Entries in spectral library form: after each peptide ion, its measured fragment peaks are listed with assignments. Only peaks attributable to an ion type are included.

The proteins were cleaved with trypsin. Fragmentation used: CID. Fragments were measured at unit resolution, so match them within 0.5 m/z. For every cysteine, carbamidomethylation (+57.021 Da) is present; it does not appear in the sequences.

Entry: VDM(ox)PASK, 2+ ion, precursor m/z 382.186
147.1: 0.06 <y1>, 187.1: 0.32 <a2>, 215.1: 0.32 <b2>, 234.2: 0.09 <y2>, 402.3: 0.62 <y4>,
403.3: 0.04 <y4 isotope>, 530.2: 0.04 <b5>, 549.2: 1.00 <y5>, 550.3: 0.08 <y5 isotope>, 599.2: 0.03 <b6-H2O>,
617.3: 0.03 <b6>, 646.3: 0.07 <y6-H2O>, 664.3: 0.67 <y6>, 665.3: 0.10 <y6 isotope>
Conf.: 0.99

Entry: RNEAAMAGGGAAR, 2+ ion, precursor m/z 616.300
175.1: 0.08 <y1>, 229.2: 0.09 <y2-NH3>, 243.1: 0.08 <a2>, 254.1: 0.13 <b2-NH3>, 271.2: 0.09 <b2>,
372.3: 0.34 <a3>, 383.2: 0.24 <b3-NH3>, 400.3: 0.35 <b3>, 414.3: 0.08 <y5-NH3>, 431.3: 0.08 <y5>,
454.2: 0.19 <b4-NH3>, 471.3: 0.30 <b4>, 488.3: 0.25 <y6>, 489.3: 0.08 <y6 isotope>, 524.3: 0.07 <b5-H2O>,
525.3: 0.17 <b5-NH3>, 542.2: 0.30 <b5>, 656.3: 0.23 <b6-NH3>, 657.4: 0.07 <b6-NH3 isotope>, 673.3: 0.34 <b6>,
674.4: 0.09 <b6 isotope>, 690.3: 0.36 <y8>, 691.3: 0.14 <y8 isotope>, 727.3: 0.12 <b7-NH3>, 744.4: 0.30 <b7>,
745.4: 0.09 <b7 isotope>, 761.4: 0.43 <y9>, 762.4: 0.14 <y9 isotope>, 784.4: 0.09 <b8-NH3>, 801.4: 0.15 <b8>,
802.4: 0.07 <b8 isotope>, 832.4: 1.00 <y10>, 833.4: 0.44 <y10 isotope>, 858.5: 0.10 <b9>, 915.4: 0.27 <b10>,
916.4: 0.10 <b10 isotope>, 944.5: 0.07 <y11-NH3>, 958.5: 0.12 <a11>, 961.5: 0.35 <y11>, 962.4: 0.15 <y11 isotope>,
969.4: 0.19 <b11-NH3>, 970.4: 0.09 <b11-NH3 isotope>, 986.5: 0.31 <b11>, 987.5: 0.17 <b11 isotope>, 1040.6: 0.15 <b12-NH3>,
1041.5: 0.09 <b12-NH3 isotope>, 1057.5: 0.42 <b12>, 1058.5: 0.34 <b12 isotope>, 1075.5: 0.61 <y12>, 1076.5: 0.38 <y12 isotope>
Conf.: 0.99

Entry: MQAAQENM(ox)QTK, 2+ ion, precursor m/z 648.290
243.1: 0.06 <b2-NH3>, 248.2: 0.05 <y2>, 260.1: 0.26 <b2>, 314.2: 0.03 <b3-NH3>, 331.2: 0.28 <b3>,
358.3: 0.04 <y3-H2O>, 374.3: 0.04 <a4>, 376.3: 0.04 <y3>, 385.2: 0.04 <b4-NH3>, 402.3: 0.11 <b4>,
512.3: 0.08 <b5-H2O>, 513.2: 0.11 <b5-NH3>, 514.3: 0.04 <b5-NH3 isotope>, 523.3: 0.25 <y4>, 524.3: 0.04 <y4 isotope>,
766.3: 0.55 <y6>, 767.4: 0.22 <y6 isotope>, 877.5: 0.10 <y7-NH3>, 878.5: 0.05 <y7-NH3 isotope>, 894.4: 0.51 <y7>,
895.4: 0.12 <y7 isotope>, 947.5: 0.03 <y8-H2O>, 965.4: 0.47 <y8>, 966.5: 0.17 <y8 isotope>, 1019.5: 0.09 <y9-NH3>,
1036.5: 1.00 <y9>, 1037.5: 0.37 <y9 isotope>, 1131.5: 0.03 <b10-H2O>, 1149.5: 0.07 <b10>, 1150.6: 0.04 <b10 isotope>
Conf.: 0.99

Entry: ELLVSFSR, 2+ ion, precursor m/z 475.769
215.2: 0.03 <a2>, 243.1: 0.08 <b2>, 262.2: 0.05 <y2>, 328.3: 0.03 <a3>, 338.3: 0.39 <b3-H2O>,
496.3: 1.00 <y4>, 497.3: 0.07 <y4 isotope>, 524.3: 0.06 <b5-H2O>, 595.4: 0.24 <y5>, 596.5: 0.03 <y5 isotope>,
708.5: 0.11 <y6>, 709.4: 0.02 <y6 isotope>
Conf.: 0.98

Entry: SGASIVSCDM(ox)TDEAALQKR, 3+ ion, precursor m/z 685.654
398.2: 0.06 <b5-H2O>, 399.4: 0.01 <b5-H2O isotope>, 416.2: 0.03 <b5>, 497.3: 0.04 <b6-H2O>, 515.3: 0.03 <b6>,
516.3: 0.03 <y9++>, 547.4: 0.03 <y14+++>, 727.6: 0.10 <y12++>, 734.3: 0.02 <a8>, 771.1: 0.58 <y13++>,
820.6: 1.00 <y14++>, 920.7: 0.35 <y16++>, 956.3: 0.08 <y17++>
Conf.: 0.99

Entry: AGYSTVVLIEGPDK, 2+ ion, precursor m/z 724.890
359.3: 0.07 <y3>, 416.3: 0.66 <y4>, 417.3: 0.14 <y4 isotope>, 462.2: 0.07 <b5-H2O>, 480.2: 0.05 <b5>,
545.2: 0.46 <y5>, 546.3: 0.10 <y5 isotope>, 551.4: 0.08 <a6>, 561.3: 0.27 <b6-H2O>, 579.3: 0.16 <b6>,
771.5: 0.62 <y7>, 772.5: 0.23 <y7 isotope>, 791.4: 0.17 <b8>, 792.5: 0.07 <b8 isotope>, 852.6: 0.07 <y8-H2O>,
870.5: 1.00 <y8>, 871.5: 0.49 <y8 isotope>, 886.5: 0.12 <b9-H2O>, 887.6: 0.08 <b9-H2O isotope>, 904.5: 0.15 <b9>,
969.6: 0.30 <y9>, 970.6: 0.13 <y9 isotope>, 1015.5: 0.14 <b10-H2O>, 1016.6: 0.05 <b10-H2O isotope>, 1033.6: 0.38 <b10>,
1034.6: 0.23 <b10 isotope>, 1070.6: 0.14 <y10>, 1071.6: 0.07 <y10 isotope>, 1090.6: 0.07 <b11>, 1091.6: 0.05 <b11 isotope>,
1157.7: 0.13 <y11>, 1158.7: 0.06 <y11 isotope>
Conf.: 0.90